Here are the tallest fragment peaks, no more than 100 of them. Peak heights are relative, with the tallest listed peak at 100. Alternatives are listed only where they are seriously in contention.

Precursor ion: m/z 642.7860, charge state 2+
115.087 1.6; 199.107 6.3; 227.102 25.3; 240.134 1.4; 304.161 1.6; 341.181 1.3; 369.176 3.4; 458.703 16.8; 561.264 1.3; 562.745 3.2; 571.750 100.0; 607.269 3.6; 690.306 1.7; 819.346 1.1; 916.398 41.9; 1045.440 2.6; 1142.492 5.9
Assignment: AAPEPEEQEER
Confidence: 0.99
PTMs: none; Molecular formula: C52H81N15O23; Monoisotopic mass: 1283.5630 Da; Precursor error: -4.3 ppm; Share of listed intensity explained: 100%; Cleavages seen: 8 of 10; Measured neutral mass: 1283.557 Da; Residues whose order the peaks leave open: Q8-E9, E10-R11
Fragment matches:
| m/z | ion |
|---|---|
| 115.087 | a2 |
| 199.107 | internal-PE-28 |
| 227.102 | internal-PE |
| 240.134 | b3 |
| 304.161 | y2 |
| 341.181 | a4 |
| 369.176 | b4 |
| 458.703 | y7^2 |
| 561.264 | y4 |
| 562.745 | y9-18^2 |
| 571.750 | y9^2 |
| 607.269 | y10^2 |
| 690.306 | y5 |
| 819.346 | y6 |
| 916.398 | y7 |
| 1045.440 | y8 |
| 1142.492 | y9 |

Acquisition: Taxonomy: Homo sapiens. Fragmentation by HCD.